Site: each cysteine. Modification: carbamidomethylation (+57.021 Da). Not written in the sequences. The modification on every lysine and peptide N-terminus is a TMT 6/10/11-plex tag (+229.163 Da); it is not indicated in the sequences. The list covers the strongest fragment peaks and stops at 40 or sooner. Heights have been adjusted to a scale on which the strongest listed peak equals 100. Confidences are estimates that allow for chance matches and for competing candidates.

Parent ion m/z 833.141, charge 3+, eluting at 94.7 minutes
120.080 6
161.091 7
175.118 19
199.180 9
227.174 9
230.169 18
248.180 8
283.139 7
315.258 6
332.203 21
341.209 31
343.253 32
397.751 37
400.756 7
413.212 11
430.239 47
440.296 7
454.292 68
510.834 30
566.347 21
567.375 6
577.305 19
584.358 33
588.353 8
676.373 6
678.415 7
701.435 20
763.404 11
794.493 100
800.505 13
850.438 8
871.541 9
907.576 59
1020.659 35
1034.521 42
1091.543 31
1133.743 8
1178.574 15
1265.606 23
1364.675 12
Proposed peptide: LPGSPLILIVSSGPSSSVFPASR
Probability correct: 0.99
Mods: only the fixed ones; Explained intensity: 67%; Backbone bonds with an ion: 16 of 22; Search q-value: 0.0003; Source protein: KAT8 regulatory NSL complex subunit 3 (Kansl3, A2RSY1); Order taken from the database: P2-S4, P5-L6, P14-S15, P20-S22
Peaks accounted for: b6 at 794.49 | b7 at 907.58 | y4 at 430.24 | y10 at 1034.52 | b8 at 1020.66 | b4 at 584.36 | b1 at 343.25 | y11 at 1091.54 | y13 at 1265.61 | b4-H2O at 566.35 | y1 at 175.12 | y5 at 577.31 | cleaved tag at 230.17 | y12 at 1178.57 | y14 at 1364.68 | y4-NH3 at 413.21 | y7 at 763.40 | int(LI) at 227.17 | int(LI-CO) at 199.18 | b9 at 1133.74 | y8 at 850.44 | imm F at 120.08 | y6 at 676.37 | a1 at 315.26

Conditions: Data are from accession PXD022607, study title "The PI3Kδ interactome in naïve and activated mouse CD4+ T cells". Organism of origin: Mus musculus. Recorded for this sample: material: CD4+ T cell blasts; extract: streptavidin affinity purification; mixed: p110δ-AviTag vs control pull-down, unstimulated vs TCR-stimulated. Proteolysis was carried out with trypsin. Recorded with HCD fragmentation (instrument: Q Exactive Plus).